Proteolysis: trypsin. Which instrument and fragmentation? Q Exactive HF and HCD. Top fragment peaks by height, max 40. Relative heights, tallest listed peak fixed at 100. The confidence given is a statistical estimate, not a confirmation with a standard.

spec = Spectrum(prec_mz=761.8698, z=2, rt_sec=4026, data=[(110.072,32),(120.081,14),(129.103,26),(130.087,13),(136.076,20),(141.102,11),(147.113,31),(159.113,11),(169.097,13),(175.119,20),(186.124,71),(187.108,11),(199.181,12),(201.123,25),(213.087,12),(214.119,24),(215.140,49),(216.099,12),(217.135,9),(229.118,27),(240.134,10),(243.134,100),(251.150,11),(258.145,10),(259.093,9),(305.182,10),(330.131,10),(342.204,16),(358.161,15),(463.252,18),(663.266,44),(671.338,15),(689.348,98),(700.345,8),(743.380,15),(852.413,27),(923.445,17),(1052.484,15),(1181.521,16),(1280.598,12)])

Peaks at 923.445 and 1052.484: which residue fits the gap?
The interval measures 129.039 and matches glutamate (E), residue mass 129.043.

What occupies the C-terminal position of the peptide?
K = lysine.

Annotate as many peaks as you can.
{"129.103": "y1-H2O", "130.087": "y1-NH3", "136.076": "Imm-Y", "147.113": "y1", "186.124": "y2-H2O", "187.108": "y2-NH3", "201.123": "int(EV-CO)", "215.140": "a2", "229.118": "int(EV)", "243.134": "b2", "259.093": "int(EE)", "305.182": "y3", "330.131": "int(EEA)", "342.204": "b3", "358.161": "int(EVE)", "463.252": "y5", "689.348": "y7", "852.413": "y8", "923.445": "y9", "1052.484": "y10", "1181.521": "y11", "1280.598": "y12"}

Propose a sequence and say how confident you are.
IEVEEAYPEGTTGK
P(correct): 99%